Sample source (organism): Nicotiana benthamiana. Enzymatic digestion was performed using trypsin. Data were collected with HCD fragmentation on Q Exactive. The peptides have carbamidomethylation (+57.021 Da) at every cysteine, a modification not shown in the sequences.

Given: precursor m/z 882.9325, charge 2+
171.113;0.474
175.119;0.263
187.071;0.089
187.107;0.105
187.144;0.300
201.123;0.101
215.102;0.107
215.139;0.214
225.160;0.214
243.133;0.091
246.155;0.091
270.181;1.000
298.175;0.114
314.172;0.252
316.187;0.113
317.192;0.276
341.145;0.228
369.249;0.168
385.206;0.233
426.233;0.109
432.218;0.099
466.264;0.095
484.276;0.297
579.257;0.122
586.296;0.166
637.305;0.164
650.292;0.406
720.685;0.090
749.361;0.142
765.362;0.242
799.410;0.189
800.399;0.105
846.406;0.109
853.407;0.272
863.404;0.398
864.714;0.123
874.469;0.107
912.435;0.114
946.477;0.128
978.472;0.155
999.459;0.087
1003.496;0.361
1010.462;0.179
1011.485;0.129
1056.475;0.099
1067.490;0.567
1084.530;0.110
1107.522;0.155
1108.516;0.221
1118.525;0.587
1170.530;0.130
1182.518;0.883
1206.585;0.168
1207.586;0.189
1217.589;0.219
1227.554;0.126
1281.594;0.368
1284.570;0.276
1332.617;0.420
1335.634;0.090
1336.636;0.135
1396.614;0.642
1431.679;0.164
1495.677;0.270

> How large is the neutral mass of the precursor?
It is 1763.850 Da, since (m/z − 1.00728) × 2 gives that value.

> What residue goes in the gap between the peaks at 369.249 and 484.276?
Subtraction gives 115.027, which matches the residue mass of aspartate (D) (115.027).

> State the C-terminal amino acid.
Arginine (R).

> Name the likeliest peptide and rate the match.
GLVVDVDGFNVAM[Oxidation]DAAR
Confidence: secure, 99%

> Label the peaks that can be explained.
175.119: y1, 246.155: y2, 317.192: y3, 432.218: y4, 579.257: y5, 650.292: y6, 749.361: y7, 863.404: y8, 1010.462: y9, 1067.490: y10, 1182.518: y11, 1281.594: y12, 1396.614: y13, 1495.677: y14, 171.113: b2, 270.181: b3, 369.249: b4, 484.276: b5, 586.296: y6-CH4SO, 799.410: y8-CH4SO, 946.477: y9-CH4SO, 1003.496: y10-CH4SO, 1118.525: y11-CH4SO, 1217.589: y12-CH4SO, 1332.617: y13-CH4SO, 1431.679: y14-CH4SO, 466.264: b5-H2O, 187.071: DA internal, 187.107: VD-CO internal, 215.102: VD internal, 314.172: VVD internal

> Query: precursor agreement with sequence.
By calculation the m/z is 882.9329, which means an error of -0.4 ppm.

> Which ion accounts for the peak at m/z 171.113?
That peak, m/z 171.113, is b2: the first 2 residues (GL), charge 1+.

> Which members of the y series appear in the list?
y1, y2, y3, y4, y5, y6, y7, y8, y9, y10, y11, y12, y13 and y14.